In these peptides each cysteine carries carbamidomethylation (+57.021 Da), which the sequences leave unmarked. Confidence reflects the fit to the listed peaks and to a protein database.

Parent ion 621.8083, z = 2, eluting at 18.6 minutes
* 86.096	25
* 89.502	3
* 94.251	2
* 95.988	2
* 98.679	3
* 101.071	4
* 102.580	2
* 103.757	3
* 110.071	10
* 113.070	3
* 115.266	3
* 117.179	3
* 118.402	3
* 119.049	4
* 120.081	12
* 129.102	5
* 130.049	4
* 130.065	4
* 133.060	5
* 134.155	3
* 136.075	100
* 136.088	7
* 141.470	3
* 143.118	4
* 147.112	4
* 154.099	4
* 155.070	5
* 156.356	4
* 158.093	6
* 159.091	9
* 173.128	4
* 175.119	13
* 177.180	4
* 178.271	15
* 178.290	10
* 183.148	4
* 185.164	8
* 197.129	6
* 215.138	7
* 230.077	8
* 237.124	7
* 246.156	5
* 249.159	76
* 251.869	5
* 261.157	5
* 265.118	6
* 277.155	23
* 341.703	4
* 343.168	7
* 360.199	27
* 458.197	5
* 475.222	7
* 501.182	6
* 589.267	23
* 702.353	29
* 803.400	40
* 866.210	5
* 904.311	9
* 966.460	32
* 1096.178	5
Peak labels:
175.119 → y1
246.156 → y2
360.199 → y3
475.222 → y4
589.267 → y5
702.353 → y6
803.400 → y7
966.460 → y8
277.155 → b2
158.093 → y1-NH3
343.168 → y3-NH3
458.197 → y4-NH3
249.159 → a2
197.129 → int TL-H2O
215.138 → int TL
230.077 → int ND
237.124 → int YT-CO
265.118 → int YT
86.096 → imm(L/I)
136.075 → imm(Y)
Peptide matches:
* YLYTLNDNAR (near certain)
PTMs: none | Monoisotopic mass: 1241.6041 Da | Share of listed intensity explained: 69% | Source protein: Fibronectin (FN1, P02751) | Protein positions: 1973-1982 | Specificity: one end was not made by the enzyme

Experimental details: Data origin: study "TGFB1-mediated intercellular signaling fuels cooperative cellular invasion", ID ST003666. The sample originates from Homo sapiens. Conditions of this sample: material: conditioned medium; strain: follower subpopulation. The digesting enzyme was trypsin. Peptides were fragmented with HCD and the spectra were recorded on Thermo Orbitrap Fusion Lumos Tribrid.